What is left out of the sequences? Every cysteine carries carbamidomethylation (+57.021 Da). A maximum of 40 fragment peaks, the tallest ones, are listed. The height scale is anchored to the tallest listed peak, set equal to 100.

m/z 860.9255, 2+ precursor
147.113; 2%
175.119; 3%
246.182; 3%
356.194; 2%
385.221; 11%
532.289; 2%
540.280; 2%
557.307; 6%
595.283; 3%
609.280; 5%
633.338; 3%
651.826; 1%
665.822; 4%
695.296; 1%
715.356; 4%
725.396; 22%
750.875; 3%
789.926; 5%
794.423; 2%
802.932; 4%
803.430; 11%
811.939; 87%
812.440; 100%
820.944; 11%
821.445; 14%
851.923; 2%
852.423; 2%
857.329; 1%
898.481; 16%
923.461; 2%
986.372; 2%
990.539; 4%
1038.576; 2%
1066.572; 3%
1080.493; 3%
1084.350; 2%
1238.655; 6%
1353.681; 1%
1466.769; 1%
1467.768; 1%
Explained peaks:
- 175.119: y1 +R
- 557.307: y5
- 725.396: y7 +PA
- 595.283: y11^2
- 385.221: b3 +RID
- 532.289: b4 +F
- 633.338: b5 +T
- 356.194: y3-NH3
- 540.280: y5-NH3
- 794.423: y8-H3PO4
- 990.539: y10-H3PO4
- 1238.655: y12-H3PO4
- 1353.681: y13-H3PO4
- 1466.769: y14-H3PO4
- 812.440: b7-NH3
- 898.481: b8-H3PO4
- 1066.572: b10-H3PO4
- 811.939: precursor-H3PO4^2
- 851.923: precursor-H2O^2
- 852.423: precursor-H2O^2 M+1
- 1467.768: y14-H3PO4 M+1
Best match: RIDFTPVS(ph)PAPSPTR
Assignment confidence: high, 95%
Other candidates: -
Modifications: phosphorylation on S8; Molecular formula: C73H118N21O25P; Calculated monoisotopic mass: 1719.8345 Da; Error: +1.1 ppm; Matched intensity: 78%; Backbone bonds with an ion: 6 of 14; Order taken from the database: R1-D3, P6-S8, P9-A10, P11-T14

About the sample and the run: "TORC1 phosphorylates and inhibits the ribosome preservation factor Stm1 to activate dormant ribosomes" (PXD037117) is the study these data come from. The study covers Saccharomyces cerevisiae and Homo sapiens. Sample details: extract: phosphopeptides (Fe(III)-IMAC enrichment). MS/MS acquired on Orbitrap Fusion Lumos.